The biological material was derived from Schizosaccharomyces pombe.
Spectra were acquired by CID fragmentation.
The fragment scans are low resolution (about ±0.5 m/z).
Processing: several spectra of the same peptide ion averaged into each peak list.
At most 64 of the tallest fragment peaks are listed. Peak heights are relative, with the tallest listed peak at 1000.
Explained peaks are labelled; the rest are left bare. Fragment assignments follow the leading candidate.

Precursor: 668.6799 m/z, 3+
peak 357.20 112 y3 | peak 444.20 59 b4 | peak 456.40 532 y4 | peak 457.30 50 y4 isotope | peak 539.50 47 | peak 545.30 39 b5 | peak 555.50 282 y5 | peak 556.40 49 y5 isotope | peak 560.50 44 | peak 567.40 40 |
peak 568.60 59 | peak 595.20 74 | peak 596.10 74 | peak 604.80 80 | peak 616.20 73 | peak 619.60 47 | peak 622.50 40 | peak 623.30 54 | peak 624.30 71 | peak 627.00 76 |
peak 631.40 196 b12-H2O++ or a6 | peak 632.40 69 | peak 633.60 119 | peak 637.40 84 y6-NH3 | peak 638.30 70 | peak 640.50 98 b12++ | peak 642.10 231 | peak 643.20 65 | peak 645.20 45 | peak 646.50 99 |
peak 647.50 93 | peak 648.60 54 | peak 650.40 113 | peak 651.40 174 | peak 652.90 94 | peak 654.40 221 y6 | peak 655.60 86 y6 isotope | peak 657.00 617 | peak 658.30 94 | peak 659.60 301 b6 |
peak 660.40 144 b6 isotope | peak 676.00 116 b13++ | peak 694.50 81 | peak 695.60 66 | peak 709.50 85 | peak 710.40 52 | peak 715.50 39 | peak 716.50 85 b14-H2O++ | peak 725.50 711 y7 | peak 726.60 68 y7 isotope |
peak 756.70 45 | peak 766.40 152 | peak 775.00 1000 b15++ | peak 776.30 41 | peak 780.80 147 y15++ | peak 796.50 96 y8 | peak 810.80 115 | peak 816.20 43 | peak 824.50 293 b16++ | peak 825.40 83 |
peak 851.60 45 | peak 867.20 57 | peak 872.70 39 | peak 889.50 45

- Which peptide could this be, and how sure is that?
  #1 GC[Carbamidomethyl]IITNSNC[Carbamidomethyl]STAAVVVPLK: 0.99

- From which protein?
  Aspartate-semialdehyde dehydrogenase (hom2, P78780), residues 143 to 161.